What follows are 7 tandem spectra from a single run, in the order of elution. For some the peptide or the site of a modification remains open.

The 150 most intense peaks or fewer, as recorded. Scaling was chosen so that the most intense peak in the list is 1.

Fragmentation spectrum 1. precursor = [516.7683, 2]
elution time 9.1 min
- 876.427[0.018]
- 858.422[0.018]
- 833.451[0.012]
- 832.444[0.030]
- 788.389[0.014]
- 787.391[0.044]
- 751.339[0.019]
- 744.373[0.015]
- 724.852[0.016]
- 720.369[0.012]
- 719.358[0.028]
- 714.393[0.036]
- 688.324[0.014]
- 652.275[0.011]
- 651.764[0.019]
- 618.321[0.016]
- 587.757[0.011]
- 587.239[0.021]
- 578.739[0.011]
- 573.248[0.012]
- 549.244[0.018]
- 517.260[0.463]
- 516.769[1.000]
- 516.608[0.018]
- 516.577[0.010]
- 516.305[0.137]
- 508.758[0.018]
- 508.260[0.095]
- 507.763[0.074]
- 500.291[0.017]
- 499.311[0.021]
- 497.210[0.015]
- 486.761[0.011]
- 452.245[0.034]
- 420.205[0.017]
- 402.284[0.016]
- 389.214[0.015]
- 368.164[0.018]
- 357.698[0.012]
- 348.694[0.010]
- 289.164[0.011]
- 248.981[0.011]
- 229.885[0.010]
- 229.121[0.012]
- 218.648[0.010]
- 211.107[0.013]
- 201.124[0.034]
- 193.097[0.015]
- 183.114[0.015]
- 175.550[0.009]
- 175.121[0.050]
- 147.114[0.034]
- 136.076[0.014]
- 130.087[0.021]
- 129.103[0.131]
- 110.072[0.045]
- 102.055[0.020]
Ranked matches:
#1 EVVREMNR, probability 90%
Theoretical neutral mass: 1031.5182 Da
Share of listed intensity explained: 53%
Bond coverage: 6 of 7
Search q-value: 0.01
Order taken from the database: V3-R4
Fragment annotation:
102.055,a1
175.121,y1
201.124,a2
211.107,b2-H2O
229.121,b2
289.164,y2
420.205,y3
452.245,y7++
507.763,prec-H2O++
508.260,prec-NH3++
508.758,prec-NH3++ 13C
516.769,prec++
549.244,y4
688.324,y5-NH3
744.373,b6
787.391,y6-NH3
788.389,y6-NH3 13C
858.422,b7

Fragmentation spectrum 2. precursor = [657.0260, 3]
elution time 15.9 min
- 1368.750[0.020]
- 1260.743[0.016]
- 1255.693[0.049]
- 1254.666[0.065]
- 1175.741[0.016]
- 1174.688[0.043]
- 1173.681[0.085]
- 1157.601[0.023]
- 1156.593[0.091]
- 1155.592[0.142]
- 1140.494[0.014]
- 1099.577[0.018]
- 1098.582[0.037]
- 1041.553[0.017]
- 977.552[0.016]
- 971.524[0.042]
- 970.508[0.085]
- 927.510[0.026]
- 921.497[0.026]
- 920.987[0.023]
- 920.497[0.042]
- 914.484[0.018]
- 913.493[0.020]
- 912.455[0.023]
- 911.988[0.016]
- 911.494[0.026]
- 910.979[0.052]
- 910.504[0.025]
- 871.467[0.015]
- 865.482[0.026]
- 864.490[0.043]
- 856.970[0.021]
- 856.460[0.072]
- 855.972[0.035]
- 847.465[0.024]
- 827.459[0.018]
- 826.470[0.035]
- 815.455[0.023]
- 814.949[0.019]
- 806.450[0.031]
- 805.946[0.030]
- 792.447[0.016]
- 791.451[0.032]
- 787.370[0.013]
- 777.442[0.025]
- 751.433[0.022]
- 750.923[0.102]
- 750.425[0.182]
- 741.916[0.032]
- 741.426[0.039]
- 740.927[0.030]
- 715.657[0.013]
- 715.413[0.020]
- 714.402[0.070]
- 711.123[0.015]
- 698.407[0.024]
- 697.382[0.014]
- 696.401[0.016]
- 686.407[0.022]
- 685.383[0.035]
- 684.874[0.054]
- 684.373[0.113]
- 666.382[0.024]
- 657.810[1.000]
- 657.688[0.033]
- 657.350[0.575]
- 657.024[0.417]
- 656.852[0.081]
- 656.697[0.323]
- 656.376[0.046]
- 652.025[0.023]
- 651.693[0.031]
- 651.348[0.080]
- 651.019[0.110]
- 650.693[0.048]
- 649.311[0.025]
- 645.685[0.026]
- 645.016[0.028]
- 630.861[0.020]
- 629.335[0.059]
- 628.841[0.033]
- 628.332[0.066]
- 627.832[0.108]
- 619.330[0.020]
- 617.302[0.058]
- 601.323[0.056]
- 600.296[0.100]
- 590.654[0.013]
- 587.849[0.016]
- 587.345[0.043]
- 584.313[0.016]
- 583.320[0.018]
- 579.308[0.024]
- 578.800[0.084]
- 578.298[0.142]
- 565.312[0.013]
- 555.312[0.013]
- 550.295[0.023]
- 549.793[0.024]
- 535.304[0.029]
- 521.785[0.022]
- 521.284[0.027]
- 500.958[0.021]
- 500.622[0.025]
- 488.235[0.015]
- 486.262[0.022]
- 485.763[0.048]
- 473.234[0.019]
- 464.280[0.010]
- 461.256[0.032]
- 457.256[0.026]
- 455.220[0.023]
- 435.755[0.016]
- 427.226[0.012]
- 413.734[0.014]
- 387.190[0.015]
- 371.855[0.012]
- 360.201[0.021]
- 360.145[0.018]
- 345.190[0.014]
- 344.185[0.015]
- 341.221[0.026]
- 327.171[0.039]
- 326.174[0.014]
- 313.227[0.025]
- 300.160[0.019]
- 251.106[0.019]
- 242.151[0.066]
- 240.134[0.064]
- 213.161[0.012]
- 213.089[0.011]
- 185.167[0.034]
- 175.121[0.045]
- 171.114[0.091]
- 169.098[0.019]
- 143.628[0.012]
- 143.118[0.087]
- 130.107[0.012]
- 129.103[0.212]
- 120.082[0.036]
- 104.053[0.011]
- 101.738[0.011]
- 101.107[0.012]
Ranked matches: no reliable match
A peptide near this m/z would explain some peaks: AVAVEPAASPVLSGGKPGPHK/3 at m/z 657.04, with b2 171.114, b3 242.151, b4 341.221, y8 777.442, y10 977.552, y12 1173.681

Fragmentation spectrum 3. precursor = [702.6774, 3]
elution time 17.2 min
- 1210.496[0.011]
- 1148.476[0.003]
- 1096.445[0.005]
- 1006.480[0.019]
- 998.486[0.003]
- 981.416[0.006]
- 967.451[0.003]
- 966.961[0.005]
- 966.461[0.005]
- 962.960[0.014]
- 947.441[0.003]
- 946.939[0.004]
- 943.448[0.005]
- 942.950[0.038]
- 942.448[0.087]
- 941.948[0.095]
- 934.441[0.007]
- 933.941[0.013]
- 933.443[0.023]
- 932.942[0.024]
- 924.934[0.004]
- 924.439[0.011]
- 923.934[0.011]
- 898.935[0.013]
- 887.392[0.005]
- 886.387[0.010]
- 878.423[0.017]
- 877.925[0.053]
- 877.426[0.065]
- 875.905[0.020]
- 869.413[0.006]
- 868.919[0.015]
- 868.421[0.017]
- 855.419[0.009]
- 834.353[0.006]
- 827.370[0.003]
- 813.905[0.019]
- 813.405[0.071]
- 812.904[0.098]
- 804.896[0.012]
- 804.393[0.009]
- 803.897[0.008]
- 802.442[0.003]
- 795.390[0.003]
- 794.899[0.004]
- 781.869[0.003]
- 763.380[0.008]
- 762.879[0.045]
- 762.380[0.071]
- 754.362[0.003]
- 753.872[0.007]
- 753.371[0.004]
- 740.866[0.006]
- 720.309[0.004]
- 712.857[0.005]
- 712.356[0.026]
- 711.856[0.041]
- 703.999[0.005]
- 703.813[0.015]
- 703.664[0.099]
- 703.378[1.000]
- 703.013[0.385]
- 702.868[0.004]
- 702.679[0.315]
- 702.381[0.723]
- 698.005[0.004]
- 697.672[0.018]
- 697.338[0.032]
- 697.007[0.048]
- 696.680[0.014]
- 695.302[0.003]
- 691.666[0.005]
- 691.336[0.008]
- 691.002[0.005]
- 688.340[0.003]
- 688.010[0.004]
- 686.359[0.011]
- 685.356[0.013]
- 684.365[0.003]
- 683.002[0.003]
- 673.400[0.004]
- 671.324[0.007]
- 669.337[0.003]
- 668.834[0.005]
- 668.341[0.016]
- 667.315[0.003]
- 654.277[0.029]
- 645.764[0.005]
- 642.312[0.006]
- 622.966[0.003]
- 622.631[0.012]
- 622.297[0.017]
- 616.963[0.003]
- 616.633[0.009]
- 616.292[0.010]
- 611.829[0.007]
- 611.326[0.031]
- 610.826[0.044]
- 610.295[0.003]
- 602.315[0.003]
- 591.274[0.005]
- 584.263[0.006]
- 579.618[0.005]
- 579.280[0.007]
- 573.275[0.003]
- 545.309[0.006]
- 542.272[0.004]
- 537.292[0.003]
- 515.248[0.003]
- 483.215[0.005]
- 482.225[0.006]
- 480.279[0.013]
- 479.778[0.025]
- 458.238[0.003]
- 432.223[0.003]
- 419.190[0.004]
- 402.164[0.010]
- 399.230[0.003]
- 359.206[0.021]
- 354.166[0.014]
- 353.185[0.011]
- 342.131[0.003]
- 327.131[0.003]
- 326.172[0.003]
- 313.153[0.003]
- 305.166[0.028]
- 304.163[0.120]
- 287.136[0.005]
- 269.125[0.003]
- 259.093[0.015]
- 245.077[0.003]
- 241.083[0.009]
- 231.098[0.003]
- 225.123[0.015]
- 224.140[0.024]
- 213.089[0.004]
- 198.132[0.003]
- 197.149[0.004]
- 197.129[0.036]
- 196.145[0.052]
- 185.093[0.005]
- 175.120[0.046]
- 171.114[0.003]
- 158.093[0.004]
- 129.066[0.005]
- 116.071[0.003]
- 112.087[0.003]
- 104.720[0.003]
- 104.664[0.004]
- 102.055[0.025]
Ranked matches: none found

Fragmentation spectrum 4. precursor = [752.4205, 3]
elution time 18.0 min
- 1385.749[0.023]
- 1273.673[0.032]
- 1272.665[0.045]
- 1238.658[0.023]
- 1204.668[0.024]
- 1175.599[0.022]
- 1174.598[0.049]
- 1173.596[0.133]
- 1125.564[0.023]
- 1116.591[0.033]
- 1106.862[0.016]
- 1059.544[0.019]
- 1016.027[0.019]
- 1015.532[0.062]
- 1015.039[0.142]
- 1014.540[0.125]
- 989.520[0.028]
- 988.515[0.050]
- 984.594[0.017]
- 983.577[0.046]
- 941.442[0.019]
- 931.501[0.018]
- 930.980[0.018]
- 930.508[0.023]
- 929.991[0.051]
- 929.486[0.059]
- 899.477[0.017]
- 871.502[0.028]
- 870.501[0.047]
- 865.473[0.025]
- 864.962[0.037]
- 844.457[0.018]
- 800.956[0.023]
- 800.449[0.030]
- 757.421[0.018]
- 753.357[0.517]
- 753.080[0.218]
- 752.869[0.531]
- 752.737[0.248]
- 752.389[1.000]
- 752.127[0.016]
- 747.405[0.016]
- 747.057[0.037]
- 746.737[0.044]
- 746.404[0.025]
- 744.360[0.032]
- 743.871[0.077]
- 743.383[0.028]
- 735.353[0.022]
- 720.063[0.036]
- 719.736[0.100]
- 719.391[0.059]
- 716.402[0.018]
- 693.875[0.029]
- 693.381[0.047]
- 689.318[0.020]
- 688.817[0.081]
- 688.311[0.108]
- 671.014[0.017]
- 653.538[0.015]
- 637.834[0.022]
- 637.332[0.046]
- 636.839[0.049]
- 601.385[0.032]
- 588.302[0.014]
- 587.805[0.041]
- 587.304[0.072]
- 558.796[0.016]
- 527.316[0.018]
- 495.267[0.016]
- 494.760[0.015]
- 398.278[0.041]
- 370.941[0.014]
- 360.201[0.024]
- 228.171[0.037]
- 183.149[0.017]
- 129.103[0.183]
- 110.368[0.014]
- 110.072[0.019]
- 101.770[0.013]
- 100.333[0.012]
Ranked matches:
#1 VKK(+42.01)EETIIVGGAGSQDKINAR, probability 99%
Theoretical neutral mass: 2254.2281 Da
Share of listed intensity explained: 31%
Bond coverage: 16 of 20
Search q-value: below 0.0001
Order taken from the database: G13-S14, K17-I18, N19-R21
Fragment annotation:
228.171,b2
360.201,y3
398.278,b3
494.760,y9++
527.316,b4
558.796,y11++
587.304,y12++
587.805,y12++ 13C
588.302,y12++ 13C2
601.385,y5
636.839,y13++
693.381,y14++
716.402,y6
719.391,y20+++
746.404,prec-H2O+++
746.737,prec-NH3+++
757.421,b6
800.449,y16++
800.956,y16++ 13C
844.457,y7
864.962,y17++
870.501,b7
871.502,b7 13C
929.486,y18++
929.991,y18++ 13C
983.577,b8
988.515,y9
989.520,y9 13C
1014.540,y19++
1015.039,y19++ 13C
1015.532,y19++ 13C2
1016.027,y19++ 13C3
1059.544,y10
1116.591,y11
1173.596,y12
1174.598,y12 13C
1175.599,y12 13C2
1272.665,y13
1273.673,y13 13C
1385.749,y14

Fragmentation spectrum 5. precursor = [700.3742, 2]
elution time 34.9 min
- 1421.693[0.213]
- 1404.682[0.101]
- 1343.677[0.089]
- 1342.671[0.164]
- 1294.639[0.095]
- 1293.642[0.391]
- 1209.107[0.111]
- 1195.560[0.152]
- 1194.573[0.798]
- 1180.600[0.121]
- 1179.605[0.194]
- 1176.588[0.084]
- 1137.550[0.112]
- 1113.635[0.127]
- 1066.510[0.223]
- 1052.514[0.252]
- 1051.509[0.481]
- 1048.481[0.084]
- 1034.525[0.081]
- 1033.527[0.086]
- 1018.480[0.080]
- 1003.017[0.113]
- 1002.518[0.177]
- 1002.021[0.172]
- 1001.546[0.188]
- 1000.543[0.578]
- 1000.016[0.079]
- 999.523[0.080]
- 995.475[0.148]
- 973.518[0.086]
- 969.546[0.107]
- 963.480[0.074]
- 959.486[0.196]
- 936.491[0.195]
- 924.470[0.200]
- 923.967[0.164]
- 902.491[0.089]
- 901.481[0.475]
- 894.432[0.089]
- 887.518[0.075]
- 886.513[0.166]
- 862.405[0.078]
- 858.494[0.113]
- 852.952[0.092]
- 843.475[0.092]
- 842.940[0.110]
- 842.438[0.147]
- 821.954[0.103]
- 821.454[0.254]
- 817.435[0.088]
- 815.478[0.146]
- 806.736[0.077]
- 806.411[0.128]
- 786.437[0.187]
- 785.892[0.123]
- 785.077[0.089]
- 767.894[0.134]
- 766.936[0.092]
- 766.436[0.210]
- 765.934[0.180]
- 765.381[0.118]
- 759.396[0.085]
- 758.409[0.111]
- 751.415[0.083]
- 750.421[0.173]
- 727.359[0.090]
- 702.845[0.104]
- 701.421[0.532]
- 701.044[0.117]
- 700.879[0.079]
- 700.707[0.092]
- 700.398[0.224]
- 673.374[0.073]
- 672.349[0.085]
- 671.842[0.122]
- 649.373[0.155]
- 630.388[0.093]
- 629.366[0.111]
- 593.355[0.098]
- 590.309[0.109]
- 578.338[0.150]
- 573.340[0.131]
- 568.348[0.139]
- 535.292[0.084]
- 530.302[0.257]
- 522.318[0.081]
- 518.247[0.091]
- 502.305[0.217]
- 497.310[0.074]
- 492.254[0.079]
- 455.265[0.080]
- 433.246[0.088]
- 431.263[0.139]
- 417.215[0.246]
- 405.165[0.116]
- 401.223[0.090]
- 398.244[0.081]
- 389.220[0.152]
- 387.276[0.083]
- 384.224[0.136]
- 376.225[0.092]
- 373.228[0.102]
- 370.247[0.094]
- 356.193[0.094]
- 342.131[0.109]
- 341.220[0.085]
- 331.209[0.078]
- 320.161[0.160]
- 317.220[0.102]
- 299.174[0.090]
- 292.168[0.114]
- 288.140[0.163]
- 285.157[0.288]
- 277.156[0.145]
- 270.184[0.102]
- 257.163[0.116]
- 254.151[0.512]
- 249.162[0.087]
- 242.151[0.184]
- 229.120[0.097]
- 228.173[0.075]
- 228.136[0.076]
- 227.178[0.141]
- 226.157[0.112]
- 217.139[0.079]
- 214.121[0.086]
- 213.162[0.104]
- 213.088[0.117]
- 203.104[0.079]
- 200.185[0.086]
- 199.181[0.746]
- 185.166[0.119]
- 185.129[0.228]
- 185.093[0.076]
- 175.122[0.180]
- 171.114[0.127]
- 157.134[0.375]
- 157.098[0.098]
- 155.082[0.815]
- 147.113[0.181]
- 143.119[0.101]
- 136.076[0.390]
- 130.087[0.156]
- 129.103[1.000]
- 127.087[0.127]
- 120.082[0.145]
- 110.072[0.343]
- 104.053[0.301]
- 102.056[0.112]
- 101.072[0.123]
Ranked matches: not identified

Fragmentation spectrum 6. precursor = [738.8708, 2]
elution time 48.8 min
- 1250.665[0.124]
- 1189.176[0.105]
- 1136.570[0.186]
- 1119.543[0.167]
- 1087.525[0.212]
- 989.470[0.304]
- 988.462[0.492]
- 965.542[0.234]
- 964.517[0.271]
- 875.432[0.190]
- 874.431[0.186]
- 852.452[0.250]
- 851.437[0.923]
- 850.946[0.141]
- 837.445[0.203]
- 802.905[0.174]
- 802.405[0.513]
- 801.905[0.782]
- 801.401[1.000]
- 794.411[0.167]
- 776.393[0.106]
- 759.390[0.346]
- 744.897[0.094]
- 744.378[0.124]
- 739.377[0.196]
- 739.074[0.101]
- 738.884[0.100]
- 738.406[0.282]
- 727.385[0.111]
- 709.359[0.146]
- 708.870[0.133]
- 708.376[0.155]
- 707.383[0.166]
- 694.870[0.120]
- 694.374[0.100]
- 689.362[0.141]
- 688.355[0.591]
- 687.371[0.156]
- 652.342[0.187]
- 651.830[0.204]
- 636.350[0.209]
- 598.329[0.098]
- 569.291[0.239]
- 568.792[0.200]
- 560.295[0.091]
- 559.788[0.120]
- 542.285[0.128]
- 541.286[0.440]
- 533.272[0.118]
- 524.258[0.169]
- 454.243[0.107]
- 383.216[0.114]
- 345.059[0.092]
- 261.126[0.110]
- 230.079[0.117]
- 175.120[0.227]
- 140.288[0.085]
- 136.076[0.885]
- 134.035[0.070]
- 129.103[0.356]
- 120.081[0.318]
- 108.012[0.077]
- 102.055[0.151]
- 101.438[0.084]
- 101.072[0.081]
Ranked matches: no reliable match

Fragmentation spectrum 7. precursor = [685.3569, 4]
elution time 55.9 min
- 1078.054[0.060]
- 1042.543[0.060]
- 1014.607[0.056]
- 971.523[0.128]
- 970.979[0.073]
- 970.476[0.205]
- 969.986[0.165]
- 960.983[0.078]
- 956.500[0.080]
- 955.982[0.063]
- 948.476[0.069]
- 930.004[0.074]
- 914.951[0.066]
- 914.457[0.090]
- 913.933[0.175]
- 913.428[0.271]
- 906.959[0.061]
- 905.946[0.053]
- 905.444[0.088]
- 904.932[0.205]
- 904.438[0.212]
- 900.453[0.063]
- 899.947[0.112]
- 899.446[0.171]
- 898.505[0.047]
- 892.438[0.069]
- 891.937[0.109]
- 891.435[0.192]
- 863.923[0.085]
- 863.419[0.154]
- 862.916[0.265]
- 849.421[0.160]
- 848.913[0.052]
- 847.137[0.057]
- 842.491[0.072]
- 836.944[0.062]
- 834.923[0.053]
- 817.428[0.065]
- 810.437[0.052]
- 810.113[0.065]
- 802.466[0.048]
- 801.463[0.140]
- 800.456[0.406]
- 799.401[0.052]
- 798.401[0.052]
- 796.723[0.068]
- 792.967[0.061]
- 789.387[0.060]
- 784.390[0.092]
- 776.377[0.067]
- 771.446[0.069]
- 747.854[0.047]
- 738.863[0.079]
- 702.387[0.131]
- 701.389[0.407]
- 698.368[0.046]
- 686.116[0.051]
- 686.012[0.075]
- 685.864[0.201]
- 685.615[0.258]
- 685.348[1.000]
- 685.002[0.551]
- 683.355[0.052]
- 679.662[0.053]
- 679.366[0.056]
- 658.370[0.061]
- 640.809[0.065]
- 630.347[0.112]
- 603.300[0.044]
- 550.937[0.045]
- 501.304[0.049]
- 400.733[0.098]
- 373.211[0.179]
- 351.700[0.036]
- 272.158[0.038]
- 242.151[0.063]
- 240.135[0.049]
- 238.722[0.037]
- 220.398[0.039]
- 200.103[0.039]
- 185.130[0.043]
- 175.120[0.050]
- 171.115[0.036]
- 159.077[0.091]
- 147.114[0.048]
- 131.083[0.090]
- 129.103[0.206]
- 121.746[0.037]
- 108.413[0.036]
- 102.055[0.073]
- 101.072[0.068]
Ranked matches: unassigned

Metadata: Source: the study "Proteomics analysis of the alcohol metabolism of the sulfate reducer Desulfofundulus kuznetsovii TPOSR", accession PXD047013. Organism(s): Desulfofundulus sp. TPOSR. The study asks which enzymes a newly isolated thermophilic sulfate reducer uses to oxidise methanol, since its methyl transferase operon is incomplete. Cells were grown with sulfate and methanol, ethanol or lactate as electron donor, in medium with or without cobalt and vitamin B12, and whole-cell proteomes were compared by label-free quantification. Sample conditions: strain: TPOSR (DSM 110707); genome: GCF_011393055.1; material: cells; treatment: lactate (20 mM) as electron donor; time: mid-exponential phase. The protease here was trypsin. The fragmentation method was HCD, and the measurements were made on Orbitrap Exploris 480.